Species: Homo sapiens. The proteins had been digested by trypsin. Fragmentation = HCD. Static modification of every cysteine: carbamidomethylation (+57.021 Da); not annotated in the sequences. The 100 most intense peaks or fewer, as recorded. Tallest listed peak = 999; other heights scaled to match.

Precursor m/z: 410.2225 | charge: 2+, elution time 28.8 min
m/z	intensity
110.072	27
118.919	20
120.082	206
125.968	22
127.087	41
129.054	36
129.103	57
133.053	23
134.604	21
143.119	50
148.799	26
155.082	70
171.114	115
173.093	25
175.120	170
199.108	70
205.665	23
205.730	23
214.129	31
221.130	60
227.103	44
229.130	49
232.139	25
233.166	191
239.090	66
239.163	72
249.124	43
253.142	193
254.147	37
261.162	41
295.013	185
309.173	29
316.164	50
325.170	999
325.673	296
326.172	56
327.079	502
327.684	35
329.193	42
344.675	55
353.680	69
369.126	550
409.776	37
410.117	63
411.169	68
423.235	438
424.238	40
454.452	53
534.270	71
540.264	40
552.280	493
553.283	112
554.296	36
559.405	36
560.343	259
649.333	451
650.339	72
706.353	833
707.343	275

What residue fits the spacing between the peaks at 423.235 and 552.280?
The distance between the peaks is 129.045, which fits the residue mass of glutamate (E), 129.043.

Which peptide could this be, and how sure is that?
#1 LGPETFR | 0.98

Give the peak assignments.
120.082 = immonium F, 127.087 = internal GP-28, 143.119 = a2, 155.082 = internal GP, 171.114 = b2, 175.120 = y1, 199.108 = internal PE-28, 221.130 = internal TF-28, 227.103 = internal PE, 249.124 = internal TF, 316.164 = y5-18^2, 325.170 = y5^2, 325.673 = y5^2+i, 326.172 = y5^2+2i, 344.675 = y6-18^2, 353.680 = y6^2, 423.235 = y3, 424.238 = y3+i, 534.270 = y4-18, 552.280 = y4, 553.283 = y4+i, 649.333 = y5, 650.339 = y5+i, 706.353 = y6